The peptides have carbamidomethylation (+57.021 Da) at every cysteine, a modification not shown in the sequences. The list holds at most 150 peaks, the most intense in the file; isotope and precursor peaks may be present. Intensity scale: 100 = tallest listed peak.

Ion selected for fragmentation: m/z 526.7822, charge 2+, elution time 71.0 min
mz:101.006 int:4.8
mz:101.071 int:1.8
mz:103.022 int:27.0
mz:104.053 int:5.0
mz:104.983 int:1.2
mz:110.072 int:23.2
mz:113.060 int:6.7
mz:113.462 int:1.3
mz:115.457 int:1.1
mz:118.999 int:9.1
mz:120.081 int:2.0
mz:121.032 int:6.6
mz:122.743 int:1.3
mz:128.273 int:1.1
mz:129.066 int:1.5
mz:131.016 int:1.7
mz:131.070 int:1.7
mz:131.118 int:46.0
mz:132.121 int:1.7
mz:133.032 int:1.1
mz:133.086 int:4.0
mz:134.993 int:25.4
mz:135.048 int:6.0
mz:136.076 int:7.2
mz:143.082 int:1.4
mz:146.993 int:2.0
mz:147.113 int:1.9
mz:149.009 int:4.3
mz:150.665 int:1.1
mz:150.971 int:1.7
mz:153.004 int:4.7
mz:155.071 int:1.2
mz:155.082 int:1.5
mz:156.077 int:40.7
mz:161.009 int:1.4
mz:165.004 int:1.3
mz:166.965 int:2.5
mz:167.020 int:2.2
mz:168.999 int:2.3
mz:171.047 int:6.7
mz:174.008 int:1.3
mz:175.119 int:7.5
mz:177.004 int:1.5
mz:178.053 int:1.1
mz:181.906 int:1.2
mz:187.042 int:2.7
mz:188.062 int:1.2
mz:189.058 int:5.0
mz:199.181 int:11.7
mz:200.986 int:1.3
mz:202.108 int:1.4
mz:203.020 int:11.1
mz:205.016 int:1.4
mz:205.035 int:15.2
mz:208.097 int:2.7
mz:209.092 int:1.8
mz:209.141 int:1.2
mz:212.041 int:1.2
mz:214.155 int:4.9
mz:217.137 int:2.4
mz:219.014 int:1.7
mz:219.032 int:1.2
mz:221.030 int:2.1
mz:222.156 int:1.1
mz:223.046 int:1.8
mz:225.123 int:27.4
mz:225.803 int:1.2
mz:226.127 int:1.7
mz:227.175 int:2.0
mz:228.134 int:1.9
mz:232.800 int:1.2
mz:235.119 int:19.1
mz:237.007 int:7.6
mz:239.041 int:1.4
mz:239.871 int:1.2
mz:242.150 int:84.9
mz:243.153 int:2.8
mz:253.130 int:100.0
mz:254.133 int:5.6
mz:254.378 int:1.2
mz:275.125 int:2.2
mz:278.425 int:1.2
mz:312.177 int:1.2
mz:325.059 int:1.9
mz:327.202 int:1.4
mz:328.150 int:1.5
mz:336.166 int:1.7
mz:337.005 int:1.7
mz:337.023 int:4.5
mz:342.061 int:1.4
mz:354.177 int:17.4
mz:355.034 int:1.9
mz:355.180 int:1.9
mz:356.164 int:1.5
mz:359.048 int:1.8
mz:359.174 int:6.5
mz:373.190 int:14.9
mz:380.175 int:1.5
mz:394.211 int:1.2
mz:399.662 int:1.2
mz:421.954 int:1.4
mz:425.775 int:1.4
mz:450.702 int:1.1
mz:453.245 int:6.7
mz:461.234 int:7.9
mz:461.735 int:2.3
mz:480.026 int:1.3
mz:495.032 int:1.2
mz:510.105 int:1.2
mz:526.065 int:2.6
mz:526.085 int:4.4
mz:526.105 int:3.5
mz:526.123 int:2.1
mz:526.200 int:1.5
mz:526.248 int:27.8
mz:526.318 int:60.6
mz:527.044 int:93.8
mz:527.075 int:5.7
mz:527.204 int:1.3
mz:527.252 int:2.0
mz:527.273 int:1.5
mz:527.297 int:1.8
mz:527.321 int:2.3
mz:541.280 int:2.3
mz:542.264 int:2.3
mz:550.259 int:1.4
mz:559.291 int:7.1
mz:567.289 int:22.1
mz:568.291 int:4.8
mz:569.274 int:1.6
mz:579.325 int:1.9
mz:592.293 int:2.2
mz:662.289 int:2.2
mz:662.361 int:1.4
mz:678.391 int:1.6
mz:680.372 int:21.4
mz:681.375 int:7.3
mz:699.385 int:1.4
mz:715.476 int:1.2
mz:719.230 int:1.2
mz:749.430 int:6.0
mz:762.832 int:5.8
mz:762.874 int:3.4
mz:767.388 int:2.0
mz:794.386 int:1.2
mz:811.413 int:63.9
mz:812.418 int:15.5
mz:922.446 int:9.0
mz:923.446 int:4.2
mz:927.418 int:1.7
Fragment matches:
| m/z | ion |
|---|---|
| 156.077 | y1+ |
| 253.130 | y2+ |
| 354.177 | y3+ |
| 453.245 | y4+ |
| 567.289 | y5+ |
| 680.372 | y6+ |
| 811.413 | y7+ |
| 242.150 | b2+ |
| 373.190 | b3+ |
| 699.385 | b6+ |
| 235.119 | y2-H2O+ |
| 336.166 | y3-H2O+ |
| 550.259 | y5-NH3+ |
| 662.361 | y6-H2O+ |
| 794.386 | y7-NH3+ |
| 922.446 | y8-NH3+ |
| 461.234 | y8-H2O++ |
| 225.123 | b2-NH3+ |
| 356.164 | b3-NH3+ |
| 214.155 | a2+ |
| 228.134 | internal LN |
| 327.202 | internal LNV |
| 359.174 | internal MLN |
| 101.071 | immonium Q |
| 104.053 | immonium M |
| 110.072 | immonium H |
| 226.127 | b2-NH3+ iso1 |
| 243.153 | b2+ iso1 |
| 254.133 | y2+ iso1 |
| 355.180 | y3+ iso1 |
| 461.735 | y8-H2O++ iso1 |
| 568.291 | y5+ iso1 |
| 681.375 | y6+ iso1 |
| 812.418 | y7+ iso1 |
| 923.446 | y8-NH3+ iso1 |
First choice: LQMLNVTPH
Chance of being right: 0.99
Mods: none; Monoisotopic mass: 1051.5485 Da; Mass error: +1.3 ppm; Explained intensity: 48%; Bonds covered: 7 of 8; Protein's organism: Homo sapiens; Measured neutral mass: 1051.550 Da; Residues whose order the peaks leave open: L1-Q2

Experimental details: The sample originates from Homo sapiens. Recorded for this sample: strain: U2OS; material: cells; extract: SUMO-modified peptides enriched; method: Q Exactive HF, unfractionated; fraction: unfractionated. MS/MS fragmentation: HCD.